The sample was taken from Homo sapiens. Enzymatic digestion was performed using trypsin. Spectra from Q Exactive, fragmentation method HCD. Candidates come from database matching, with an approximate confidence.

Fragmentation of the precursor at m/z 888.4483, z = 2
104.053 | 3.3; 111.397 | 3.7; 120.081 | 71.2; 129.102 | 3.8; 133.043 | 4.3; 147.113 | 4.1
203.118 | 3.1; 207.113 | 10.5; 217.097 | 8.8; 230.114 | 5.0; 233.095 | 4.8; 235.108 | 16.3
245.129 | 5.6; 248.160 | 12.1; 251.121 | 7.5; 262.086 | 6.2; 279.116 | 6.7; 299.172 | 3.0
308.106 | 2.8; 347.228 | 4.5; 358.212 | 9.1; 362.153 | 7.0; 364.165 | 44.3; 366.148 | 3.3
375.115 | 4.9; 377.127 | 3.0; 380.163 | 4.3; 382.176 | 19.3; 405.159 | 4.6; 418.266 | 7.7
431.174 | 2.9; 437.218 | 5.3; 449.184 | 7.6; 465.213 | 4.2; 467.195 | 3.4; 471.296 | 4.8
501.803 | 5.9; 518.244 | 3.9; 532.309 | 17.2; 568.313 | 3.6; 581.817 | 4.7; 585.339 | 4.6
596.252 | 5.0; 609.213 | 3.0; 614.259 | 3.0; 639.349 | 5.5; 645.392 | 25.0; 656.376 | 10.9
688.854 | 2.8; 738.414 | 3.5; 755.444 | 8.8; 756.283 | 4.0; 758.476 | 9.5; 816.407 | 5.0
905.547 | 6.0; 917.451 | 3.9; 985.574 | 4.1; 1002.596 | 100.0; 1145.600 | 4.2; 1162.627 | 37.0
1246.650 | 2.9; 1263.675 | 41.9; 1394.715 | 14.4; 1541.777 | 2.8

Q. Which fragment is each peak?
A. 147.11: y1, 248.16: y2, 347.23: y3, 418.27: y4, 532.31: y5, 645.39: y6, 758.48: y7, 905.55: y8, 1002.60: y9, 501.80: y9(2+), 1162.63: y10, 581.82: y10(2+), 1263.68: y11, 1394.72: y12, 1541.78: y13, 235.11: b2, 382.18: b3, 614.26: b5, 129.10: y1-H2O, 985.57: y9-NH3, 1145.60: y10-NH3, 1246.65: y11-NH3, 688.85: y12-H2O(2+), 217.10: b2-H2O, 364.17: b3-H2O, 596.25: b5-H2O, 756.28: b6-H2O, 207.11: a2, 233.10: int(MT), 245.13: int(PF), 251.12: int(FM-CO), 262.09: int(TC[+57.0215]), 279.12: int(FM), 299.17: int(LNA), 358.21: int(PFI), 362.15: int(FMT-H2O), 366.15: int(SFM), 380.16: int(FMT), 405.16: int(C[+57.0215]PF), 467.20: int(SFMT), 471.30: int(PFIL), 518.24: int(C[+57.0215]PFI), 585.34: int(PFILN), 656.38: int(PFILNA), 104.05: immonium M, 120.08: immonium F, 133.04: immonium C(cam)

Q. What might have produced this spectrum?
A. FSFMTC[+57.0215]PFILNAVTK
Estimated probability: 99%

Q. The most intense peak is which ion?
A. That's y9 at m/z 1002.596, in other words the last 9 residues (PFILNAVTK), charge 1+.

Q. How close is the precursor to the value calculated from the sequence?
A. The error is +1.9 ppm relative to the theoretical m/z of 888.4466.

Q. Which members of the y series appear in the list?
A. y1, y2, y3, y4, y5, y6, y7, y8, y9, y10, y11, y12 and y13.

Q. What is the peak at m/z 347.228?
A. The ion observed at m/z 347.228 is y3. It represents the last 3 residues (VTK), charge 1+.